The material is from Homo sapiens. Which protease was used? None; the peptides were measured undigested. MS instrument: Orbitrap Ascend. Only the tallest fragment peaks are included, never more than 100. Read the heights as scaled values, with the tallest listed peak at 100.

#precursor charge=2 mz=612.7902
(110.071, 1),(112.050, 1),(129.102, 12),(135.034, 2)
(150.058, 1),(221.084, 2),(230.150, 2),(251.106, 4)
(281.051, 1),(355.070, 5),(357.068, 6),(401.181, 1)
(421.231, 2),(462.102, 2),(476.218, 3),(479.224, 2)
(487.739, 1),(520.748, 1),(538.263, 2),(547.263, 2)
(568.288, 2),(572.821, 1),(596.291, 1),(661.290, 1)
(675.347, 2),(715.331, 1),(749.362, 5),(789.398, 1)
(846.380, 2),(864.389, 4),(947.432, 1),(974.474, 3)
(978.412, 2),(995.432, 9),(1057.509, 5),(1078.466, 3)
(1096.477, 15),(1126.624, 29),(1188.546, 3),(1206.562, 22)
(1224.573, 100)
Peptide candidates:
1. KTMDAKNGQTM: 99%
Modified residues: none
Calculated monoisotopic mass: 1223.5638 Da
Mass error: +1.6 ppm
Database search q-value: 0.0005
Organism: Homo sapiens
Ion assignments: 150.058 = y1; 230.150 = b2; 251.106 = y2; 401.181 = int. NGQT; 476.218 = b4; 479.224 = b9-NH3 2+; 487.739 = b9 2+; 538.263 = b10 2+; 675.347 = b6; 749.362 = y7; 789.398 = b7; 846.380 = y8-H2O; 864.389 = y8; 974.474 = b9; 995.432 = y9; 1057.509 = b10-H2O; 1078.466 = y10-H2O; 1096.477 = y10; 1224.573 = precursor